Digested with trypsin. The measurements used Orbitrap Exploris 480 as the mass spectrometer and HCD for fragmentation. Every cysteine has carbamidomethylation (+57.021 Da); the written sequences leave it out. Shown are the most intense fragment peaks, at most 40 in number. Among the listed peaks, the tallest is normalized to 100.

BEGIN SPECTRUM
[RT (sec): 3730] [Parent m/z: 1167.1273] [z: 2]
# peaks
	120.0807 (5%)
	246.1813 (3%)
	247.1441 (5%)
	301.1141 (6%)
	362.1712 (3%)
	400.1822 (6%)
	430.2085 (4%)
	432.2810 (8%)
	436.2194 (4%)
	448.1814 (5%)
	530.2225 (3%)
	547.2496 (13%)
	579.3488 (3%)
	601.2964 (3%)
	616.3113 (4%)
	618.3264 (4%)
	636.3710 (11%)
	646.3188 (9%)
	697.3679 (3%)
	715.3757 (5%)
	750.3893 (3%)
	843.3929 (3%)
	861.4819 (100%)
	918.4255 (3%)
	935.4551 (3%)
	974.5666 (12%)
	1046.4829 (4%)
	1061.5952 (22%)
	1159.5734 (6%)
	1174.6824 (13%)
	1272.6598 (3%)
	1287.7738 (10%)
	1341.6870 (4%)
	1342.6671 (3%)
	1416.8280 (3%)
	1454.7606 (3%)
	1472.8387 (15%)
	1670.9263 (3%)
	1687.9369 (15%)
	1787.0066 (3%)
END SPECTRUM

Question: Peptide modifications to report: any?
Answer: No.

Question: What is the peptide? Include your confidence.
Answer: VFDGQVSQGQLLSIPQGFSVVK
Match confidence: 0.99
Also possible: -

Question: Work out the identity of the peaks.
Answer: {"120.0807": "immonium F", "246.1813": "y2", "247.1441": "b2", "301.1141": "internal-DGQ", "362.1712": "b3", "400.1822": "internal-DGQV", "430.2085": "internal-PQGF", "432.2810": "y4", "448.1814": "internal-FDGQ", "530.2225": "b5-NH3", "547.2496": "b5", "579.3488": "y5", "616.3113": "internal-PQGFSV", "618.3264": "a6", "636.3710": "y6", "646.3188": "b6", "843.3929": "b8-H2O", "861.4819": "y8", "918.4255": "b9", "974.5666": "y9", "1046.4829": "b10", "1061.5952": "y10", "1159.5734": "b11", "1174.6824": "y11", "1272.6598": "b12", "1287.7738": "y12", "1341.6870": "b13-H2O", "1342.6671": "b13-NH3", "1454.7606": "b14-H2O", "1472.8387": "y14", "1687.9369": "y16", "1787.0066": "y17"}